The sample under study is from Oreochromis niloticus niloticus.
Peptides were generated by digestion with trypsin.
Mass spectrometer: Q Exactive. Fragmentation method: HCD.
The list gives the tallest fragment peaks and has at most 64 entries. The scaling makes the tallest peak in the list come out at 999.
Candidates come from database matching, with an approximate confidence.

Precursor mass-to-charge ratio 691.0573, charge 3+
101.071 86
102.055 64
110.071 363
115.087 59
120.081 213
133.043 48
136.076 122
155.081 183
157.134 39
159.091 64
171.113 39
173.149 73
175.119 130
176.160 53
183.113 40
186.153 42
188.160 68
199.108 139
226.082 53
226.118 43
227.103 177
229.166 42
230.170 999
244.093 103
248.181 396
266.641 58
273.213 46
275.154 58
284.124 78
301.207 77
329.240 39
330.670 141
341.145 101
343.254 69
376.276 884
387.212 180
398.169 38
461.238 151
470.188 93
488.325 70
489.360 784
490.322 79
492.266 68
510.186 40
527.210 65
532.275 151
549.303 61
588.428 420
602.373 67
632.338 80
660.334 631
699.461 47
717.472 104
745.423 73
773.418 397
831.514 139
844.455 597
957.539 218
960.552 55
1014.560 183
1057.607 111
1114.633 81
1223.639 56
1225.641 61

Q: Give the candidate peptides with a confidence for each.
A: (tmt)-AC(cam)AQLALGPENEVLK(tmt) [0.99]

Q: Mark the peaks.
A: Q immonium (101.071); E immonium (102.055); C(cam) immonium (133.043); int(GP) (155.081); int(LG) (171.113); int(PE-28) (199.108); int(EN-18) (226.082); int(PE) (227.103); tag ion (230.170); int(EN) (244.093); a1 (273.213); int(GPE) (284.124); b1 (301.207); int(PEN) (341.145); y1 (376.276); int(GPEN) (398.169); b2 (461.238); int(PENE) (470.188); y2 (489.360); b3 (532.275); y8-17^2+ (549.303); y3 (588.428); a4 (632.338); b4 (660.334); y4-18 (699.461); y4 (717.472); a5 (745.423); b5 (773.418); y5 (831.514); b6 (844.455); b7 (957.539); y6 (960.552); b8 (1014.560); y7 (1057.607); y8 (1114.633); b10-17 (1223.639)

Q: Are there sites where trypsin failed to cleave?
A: No.